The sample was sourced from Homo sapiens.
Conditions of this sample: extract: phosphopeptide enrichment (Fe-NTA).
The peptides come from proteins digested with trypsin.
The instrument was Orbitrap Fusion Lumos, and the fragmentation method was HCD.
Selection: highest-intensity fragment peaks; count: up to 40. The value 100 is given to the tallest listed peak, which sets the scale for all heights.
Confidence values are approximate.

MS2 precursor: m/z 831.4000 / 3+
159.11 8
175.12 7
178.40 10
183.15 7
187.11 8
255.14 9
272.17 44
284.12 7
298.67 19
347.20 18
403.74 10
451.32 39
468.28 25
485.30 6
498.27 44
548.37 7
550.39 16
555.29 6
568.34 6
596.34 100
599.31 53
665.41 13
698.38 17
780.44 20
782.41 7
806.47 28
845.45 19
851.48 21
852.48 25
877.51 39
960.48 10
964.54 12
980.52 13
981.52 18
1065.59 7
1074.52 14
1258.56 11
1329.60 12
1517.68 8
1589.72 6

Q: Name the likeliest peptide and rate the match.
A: [TMTpro]-YQPLASTAS[Phospho]DNDFVTPEPR 90%

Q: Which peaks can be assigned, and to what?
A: 596.34 [b2+]; 599.31 [y5+]; 272.17 [y2+]; 498.27 [y4+]; 877.51 [b5+]; 806.47 [b4+]; 468.28 [b1+]; 845.45 [y7+]; 698.38 [y6+]; 1074.52 [y9+]; 964.54 [b6+]; 1329.60 [y12-H3PO4+]; 1258.56 [y11-H3PO4+]; 960.48 [y8+]; 255.14 [y2-NH3+]; 1517.68 [y14-H3PO4+]; 175.12 [y1+]; 1065.59 [b7+]; 568.34 [a2+]

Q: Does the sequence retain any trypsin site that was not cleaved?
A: Count: 0.

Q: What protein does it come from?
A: Condensin complex subunit 1 (NCAPD2, Q15021), residues 1325 to 1343.